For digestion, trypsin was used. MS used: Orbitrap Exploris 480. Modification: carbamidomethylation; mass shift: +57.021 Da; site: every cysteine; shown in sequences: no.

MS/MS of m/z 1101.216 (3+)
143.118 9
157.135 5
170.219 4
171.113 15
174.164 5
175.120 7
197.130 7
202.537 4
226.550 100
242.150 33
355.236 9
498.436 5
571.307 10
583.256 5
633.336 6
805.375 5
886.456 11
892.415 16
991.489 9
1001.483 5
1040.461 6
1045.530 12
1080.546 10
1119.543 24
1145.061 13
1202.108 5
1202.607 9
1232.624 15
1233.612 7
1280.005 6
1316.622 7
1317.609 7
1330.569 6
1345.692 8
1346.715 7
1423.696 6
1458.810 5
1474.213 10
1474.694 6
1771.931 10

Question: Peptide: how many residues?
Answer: Residue count: 32.

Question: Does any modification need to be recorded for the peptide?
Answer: No.

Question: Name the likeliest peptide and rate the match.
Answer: AVALTDVDDLEASETPESILLGAVSGDQSKDR, confident, 99%

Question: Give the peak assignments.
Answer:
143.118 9 a2
157.135 5 unassigned
170.219 4 unassigned
171.113 15 b2
174.164 5 unassigned
175.120 7 y1
197.130 7 unassigned
202.537 4 unassigned
226.550 100 unassigned
242.150 33 b3
355.236 9 b4
498.436 5 unassigned
571.307 10 b6
583.256 5 unassigned
633.336 6 y5
805.375 5 y7
886.456 11 y17^2
892.415 16 y8
991.489 9 y9
1001.483 5 unassigned
1040.461 6 unassigned
1045.530 12 unassigned
1080.546 10 y21^2
1119.543 24 y11
1145.061 13 y22^2
1202.108 5 unassigned
1202.607 9 unassigned
1232.624 15 y12
1233.612 7 unassigned
1280.005 6 unassigned
1316.622 7 y25^2
1317.609 7 unassigned
1330.569 6 unassigned
1345.692 8 y13
1346.715 7 unassigned
1423.696 6 y27^2
1458.810 5 y14
1474.213 10 y28^2
1474.694 6 unassigned
1771.931 10 y17

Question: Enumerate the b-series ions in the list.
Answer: b2, b3, b4 and b6.